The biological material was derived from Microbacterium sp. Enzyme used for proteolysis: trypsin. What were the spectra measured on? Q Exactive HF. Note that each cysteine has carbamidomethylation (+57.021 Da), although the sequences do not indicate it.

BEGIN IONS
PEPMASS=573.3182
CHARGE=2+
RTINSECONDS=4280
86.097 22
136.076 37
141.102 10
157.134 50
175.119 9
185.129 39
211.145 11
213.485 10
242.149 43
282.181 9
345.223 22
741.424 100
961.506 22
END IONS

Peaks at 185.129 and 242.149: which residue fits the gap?
The observed gap, 57.020, agrees with the residue mass of glycine (G), 57.021.

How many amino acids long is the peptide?
The peptide is 11 residues long.

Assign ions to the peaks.
y1 (175.119), y3 (345.223), y7 (741.424), y9 (961.506), b2 (185.129), b3 (242.149), a2 (157.134), int PL (211.145), int PLA (282.181), imm. L/I (86.097), imm. Y (136.076)

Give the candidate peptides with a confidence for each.
ALGYPLADAVR
Probability correct: 0.99

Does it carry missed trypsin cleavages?
No, none.

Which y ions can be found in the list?
y1, y3, y7 and y9.

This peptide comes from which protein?
UDP-N-acetylmuramate--L-alanine ligase (murC, A0AAD3X627, Microbacterium maritypicum), residues 297 to 307.

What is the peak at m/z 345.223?
m/z 345.223 represents y3, namely the last 3 residues (AVR), charge 1+.